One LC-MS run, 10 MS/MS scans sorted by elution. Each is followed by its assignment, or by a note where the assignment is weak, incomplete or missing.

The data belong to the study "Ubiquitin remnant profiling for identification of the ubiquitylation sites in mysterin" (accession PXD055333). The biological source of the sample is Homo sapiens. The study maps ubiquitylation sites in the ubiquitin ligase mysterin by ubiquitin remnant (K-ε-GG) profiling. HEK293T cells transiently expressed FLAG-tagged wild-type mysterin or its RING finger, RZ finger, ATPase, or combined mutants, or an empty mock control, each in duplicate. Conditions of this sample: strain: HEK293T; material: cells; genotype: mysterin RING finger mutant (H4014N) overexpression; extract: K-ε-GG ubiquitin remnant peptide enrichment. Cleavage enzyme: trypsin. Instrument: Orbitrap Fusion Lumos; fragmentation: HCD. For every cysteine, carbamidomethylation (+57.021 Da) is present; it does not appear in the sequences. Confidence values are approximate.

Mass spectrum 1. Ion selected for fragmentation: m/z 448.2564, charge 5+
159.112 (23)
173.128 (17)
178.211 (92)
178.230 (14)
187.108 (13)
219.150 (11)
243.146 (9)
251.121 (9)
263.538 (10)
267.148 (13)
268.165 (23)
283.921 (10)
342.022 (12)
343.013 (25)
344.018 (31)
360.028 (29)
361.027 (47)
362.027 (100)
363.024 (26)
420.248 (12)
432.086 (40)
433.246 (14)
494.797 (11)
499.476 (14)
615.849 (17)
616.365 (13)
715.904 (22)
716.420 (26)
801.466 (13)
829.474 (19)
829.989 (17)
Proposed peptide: VSVFFGGLSIKK[GG]DEEVLKK [35%] / VSVFFGGLSIK[GG]KDEEVLKK [35%] / VSVFFGGLSIKKDEEVLK[GG]K [15%]
Explained peaks, assuming the first:
a2: 159.112
b2: 187.108
b3-H2O: 268.165
b4: 433.246
y9 2+: 615.849
y11 2+: 715.904
y14 2+: 829.474

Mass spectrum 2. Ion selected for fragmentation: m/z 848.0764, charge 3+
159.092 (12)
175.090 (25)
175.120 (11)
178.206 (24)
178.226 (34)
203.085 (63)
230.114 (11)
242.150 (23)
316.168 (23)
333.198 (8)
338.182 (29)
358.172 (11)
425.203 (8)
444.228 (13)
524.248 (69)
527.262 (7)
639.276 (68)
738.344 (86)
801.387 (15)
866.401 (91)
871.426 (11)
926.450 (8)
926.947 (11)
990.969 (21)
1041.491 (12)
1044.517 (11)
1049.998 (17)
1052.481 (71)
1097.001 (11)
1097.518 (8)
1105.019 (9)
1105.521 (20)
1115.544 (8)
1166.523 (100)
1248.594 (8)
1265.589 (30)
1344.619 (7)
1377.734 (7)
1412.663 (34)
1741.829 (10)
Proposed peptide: MAIQTQQSK[GG]FVNWQVDGEYR [99%]
Intensity explained: 87%; Stretches of unproven order: M1-A2, T5-Q7, S8-K9, G17-E18
Explained peaks:
imm. W: 159.092
a2: 175.090
y1: 175.120
b2: 203.085
int QT: 230.114
int IQ: 242.150
b3: 316.168
y2: 338.182
int QTQ: 358.172
b4: 444.228
y4: 524.248
b5-H2O: 527.262
y5: 639.276
y6: 738.344
b7: 801.387
y7: 866.401
y13 2+: 871.426
y14-H2O 2+: 926.450
y14-NH3 2+: 926.947
y15-NH3 2+: 990.969
y16-NH3 2+: 1041.491
y16 2+: 1049.998
y8: 1052.481
y17-H2O 2+: 1105.019
y17-NH3 2+: 1105.521
y9: 1166.523
y10: 1265.589
y11: 1412.663
y13: 1741.829

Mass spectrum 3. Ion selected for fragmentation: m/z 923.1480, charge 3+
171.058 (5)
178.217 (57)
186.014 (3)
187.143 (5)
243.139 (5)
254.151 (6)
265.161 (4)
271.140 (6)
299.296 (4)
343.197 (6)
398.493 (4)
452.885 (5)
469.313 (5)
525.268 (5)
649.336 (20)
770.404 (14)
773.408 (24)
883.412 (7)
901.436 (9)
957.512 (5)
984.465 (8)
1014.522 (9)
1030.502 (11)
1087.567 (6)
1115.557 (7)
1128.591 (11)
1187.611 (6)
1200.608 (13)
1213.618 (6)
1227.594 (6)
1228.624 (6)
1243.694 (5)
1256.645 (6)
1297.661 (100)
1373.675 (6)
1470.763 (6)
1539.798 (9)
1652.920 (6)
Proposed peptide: LTGAGGGGCGITLLK[GG]PGLEQPEVEATK [90%]
Intensity explained: 59%; Stretches of unproven order: L1-A4, G5-L13, G17-L18, E19-Q20, P21-K27
Explained peaks:
a2: 187.143
b3-H2O: 254.151
b4: 343.197
int LLK[GG]: 469.313
int PGLEQ: 525.268
y12 2+: 649.336
y13 2+: 770.404
y7: 773.408
b11-H2O: 883.412
b12-H2O: 984.465
y9: 1030.502
b13: 1115.557
y11: 1200.608
b14: 1228.624
y12: 1297.661
b15: 1470.763
y13: 1539.798

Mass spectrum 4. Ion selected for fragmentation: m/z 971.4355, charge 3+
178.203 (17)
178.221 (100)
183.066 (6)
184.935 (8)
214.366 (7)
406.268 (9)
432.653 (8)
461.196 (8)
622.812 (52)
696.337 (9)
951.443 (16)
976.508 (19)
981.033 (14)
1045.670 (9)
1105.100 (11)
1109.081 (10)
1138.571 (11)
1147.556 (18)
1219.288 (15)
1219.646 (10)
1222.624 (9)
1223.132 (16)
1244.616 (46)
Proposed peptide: EEDPYMDTTLK[GG]ACPPVSMDVCALR [60%]
Explained peaks:
y11 2+: 622.812
y8: 951.443
y10: 1147.556
y11: 1244.616

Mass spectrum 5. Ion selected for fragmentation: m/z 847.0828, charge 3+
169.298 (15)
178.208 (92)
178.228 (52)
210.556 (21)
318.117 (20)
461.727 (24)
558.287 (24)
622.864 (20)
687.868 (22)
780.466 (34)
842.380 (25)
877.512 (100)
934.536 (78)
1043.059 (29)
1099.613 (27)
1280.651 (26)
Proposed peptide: ADMVDGIK[GG]ESVCWGPPPAASPLK [60%]
Explained peaks:
b3: 318.117
int K[GG]ESV: 558.287
y8: 780.466
y9: 877.512
y10: 934.536
y12: 1280.651

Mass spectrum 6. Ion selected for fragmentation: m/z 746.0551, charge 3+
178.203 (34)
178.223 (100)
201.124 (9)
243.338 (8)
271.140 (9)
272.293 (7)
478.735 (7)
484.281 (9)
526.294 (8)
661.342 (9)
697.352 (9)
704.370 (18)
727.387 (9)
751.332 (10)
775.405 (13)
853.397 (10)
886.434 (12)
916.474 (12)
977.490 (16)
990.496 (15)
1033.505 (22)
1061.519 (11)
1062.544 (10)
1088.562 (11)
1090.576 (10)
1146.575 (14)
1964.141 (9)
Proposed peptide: YK[GG]ETDLLILFKDDYFAK [90%]
Intensity explained: 23%; Stretches of unproven order: Y1-D5, K11-K17
Explained peaks:
y2-NH3: 201.124
b5: 751.332
y7: 886.434
b7: 977.490
y8: 1033.505
b8: 1090.576
y9: 1146.575

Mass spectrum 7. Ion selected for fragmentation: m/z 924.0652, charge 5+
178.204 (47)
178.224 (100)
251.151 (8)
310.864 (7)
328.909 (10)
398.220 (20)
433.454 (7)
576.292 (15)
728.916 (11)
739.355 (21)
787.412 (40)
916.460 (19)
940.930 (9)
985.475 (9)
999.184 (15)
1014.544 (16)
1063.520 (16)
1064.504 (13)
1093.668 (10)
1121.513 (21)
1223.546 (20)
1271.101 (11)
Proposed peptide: IHFPLATYAPVISAEK[GG]AYHEQLTVAEITNACFEPANQMVK [60%]
Explained peaks:
b2: 251.151
b3: 398.220
y7: 787.412
y8: 916.460
b9: 1014.544
y9: 1063.520
y10: 1223.546

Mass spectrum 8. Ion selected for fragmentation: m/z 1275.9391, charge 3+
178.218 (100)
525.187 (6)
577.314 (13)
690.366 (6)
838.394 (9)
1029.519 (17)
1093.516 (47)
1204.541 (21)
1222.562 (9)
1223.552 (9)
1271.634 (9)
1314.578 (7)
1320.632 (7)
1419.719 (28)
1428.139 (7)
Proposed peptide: K[GG]IGYNPDTVAFVPISGWNGDNMLEPSANM[Oxidation]PWFK [60%]
Explained peaks:
y4: 577.314
b5: 690.366
y6: 838.394
y9-CH4SO: 1029.519
y9: 1093.516
y10-H2O: 1204.541
y10: 1222.562
b12: 1419.719

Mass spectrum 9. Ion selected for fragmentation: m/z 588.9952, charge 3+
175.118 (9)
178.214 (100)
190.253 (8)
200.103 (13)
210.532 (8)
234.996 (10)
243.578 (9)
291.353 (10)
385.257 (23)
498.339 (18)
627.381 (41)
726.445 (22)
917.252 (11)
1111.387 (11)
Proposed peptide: [Gln->pyro-Glu]-QLAQIK[GG]EMVELPLR [90%]
Intensity explained: 39%; Stretches of unproven order: Q1-M8, P12-L13
Explained peaks:
y1: 175.118
y3: 385.257
y4: 498.339
y5: 627.381
y6: 726.445

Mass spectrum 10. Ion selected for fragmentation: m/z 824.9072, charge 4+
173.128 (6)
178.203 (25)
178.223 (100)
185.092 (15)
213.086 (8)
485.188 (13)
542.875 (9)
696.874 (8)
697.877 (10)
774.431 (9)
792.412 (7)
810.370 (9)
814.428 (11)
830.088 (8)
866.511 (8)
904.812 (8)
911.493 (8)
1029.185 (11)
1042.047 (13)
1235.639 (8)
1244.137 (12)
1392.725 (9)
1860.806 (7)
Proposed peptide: DPPEEEIPFCTLK[GG]SFPAAIEHTIQWAR [60%]
Explained peaks:
a2: 185.092
b2: 213.086
int PEEE: 485.188
y12 2+: 696.874
y6: 774.431
y7: 911.493
y17 2+: 1042.047
y20-NH3 2+: 1235.639
y20 2+: 1244.137
y12: 1392.725